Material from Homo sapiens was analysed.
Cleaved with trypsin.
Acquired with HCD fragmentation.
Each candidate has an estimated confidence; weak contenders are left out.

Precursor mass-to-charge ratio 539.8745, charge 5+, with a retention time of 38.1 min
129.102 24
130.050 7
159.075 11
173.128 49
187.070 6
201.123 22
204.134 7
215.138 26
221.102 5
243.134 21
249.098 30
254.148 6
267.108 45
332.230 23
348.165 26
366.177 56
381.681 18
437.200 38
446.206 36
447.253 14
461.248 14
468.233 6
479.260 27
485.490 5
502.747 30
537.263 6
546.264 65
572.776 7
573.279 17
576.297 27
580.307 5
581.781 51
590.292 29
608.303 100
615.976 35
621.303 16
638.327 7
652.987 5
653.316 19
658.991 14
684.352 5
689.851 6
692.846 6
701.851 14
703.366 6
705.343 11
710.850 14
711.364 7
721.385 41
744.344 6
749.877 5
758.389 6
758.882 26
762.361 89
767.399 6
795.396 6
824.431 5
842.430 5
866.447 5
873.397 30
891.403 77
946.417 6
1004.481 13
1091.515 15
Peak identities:
- y2 +GK, 204.134
- y3 +K, 332.230
- y4 +D, 447.253
- y5 +E, 576.297
- y6 +E, 705.343
- y7 +G, 762.361
- y7++, 381.681
- y8 +E, 891.403
- y8++, 446.206
- y9 +L, 1004.481
- y9++, 502.747
- y10 +S, 1091.515
- y10++, 546.264
- y11++ +A, 581.781
- y12++ +L, 638.327
- y15++ +GPS, 758.882
- y17++ +SK, 866.447
- y18+++ +N, 615.976
- y19+++ +E, 658.991
- b2 +EH, 267.108
- b3 +V, 366.177
- b4 +L, 479.260
- b5 +E, 608.303
- b6 +L, 721.385
- b13++, 710.850
- b14++ +L, 767.399
- y1-H2O, 129.102
- y7-H2O, 744.344
- y8-H2O, 873.397
- y8-H2O++, 437.200
- y10-H2O++, 537.263
- y11-H2O++, 572.776
- y15-H2O++, 749.877
- b2-H2O, 249.098
- b3-H2O, 348.165
- b4-H2O, 461.248
- b5-H2O, 590.292
- b13-H2O++, 701.851
- b14-H2O++, 758.389
- a5, 580.307
- int. AS, 159.075
- int. SL-CO, 173.128
- int. EG, 187.070
- int. SL, 201.123
- int. LE-CO, 215.138
- int. LE, 243.134
Top candidate: EHVLELENSKGPSLASLEGEEDKGK
Conf.: 99%
Theoretical neutral mass: 2694.3348 Da
Precursor mass error: +0.5 ppm
Cleavages seen: 19 of 24
Protein match: A-kinase anchor protein 1, mitochondrial (AKAP1, Q92667)
Residues: 223-247
Organism: Homo sapiens
Precursor neutral mass: 2694.336 Da
Residues the ladder does not order: E1-H2, S9-K10, G11-S13, G24-K25